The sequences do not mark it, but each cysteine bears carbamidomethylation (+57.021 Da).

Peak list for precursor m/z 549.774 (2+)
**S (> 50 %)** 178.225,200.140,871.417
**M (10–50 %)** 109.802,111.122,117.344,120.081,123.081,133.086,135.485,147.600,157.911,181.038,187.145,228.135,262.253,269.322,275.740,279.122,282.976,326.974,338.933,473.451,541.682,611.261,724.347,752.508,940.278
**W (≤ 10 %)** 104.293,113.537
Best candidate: NIFIECFR 90%
Mods: only the fixed ones
Formula: C50H75N13O13S
Monoisotopic mass: 1097.5328 Da
Explained intensity: 30%
Cleavages seen: 3 of 7
Protein: nucleoside-diphosphate kinase (PBANKA_0104400, A0A509AAB1)
Taxon: Plasmodium berghei
Measured neutral mass: 1097.533 Da
Order not shown by the fragments: N1-I2, E5-R8
Explained peaks:
mz,ion
120.081,Imm-F
200.140,a2
228.135,b2
611.261,y4
724.347,y5
871.417,y6

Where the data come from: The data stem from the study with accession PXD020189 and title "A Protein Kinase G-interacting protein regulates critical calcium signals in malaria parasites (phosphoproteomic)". Taxon: Plasmodium berghei ANKA. Experimental condition: strain: ANKA. The proteins were cleaved with trypsin. Mass spectrometer used: Orbitrap Fusion Lumos.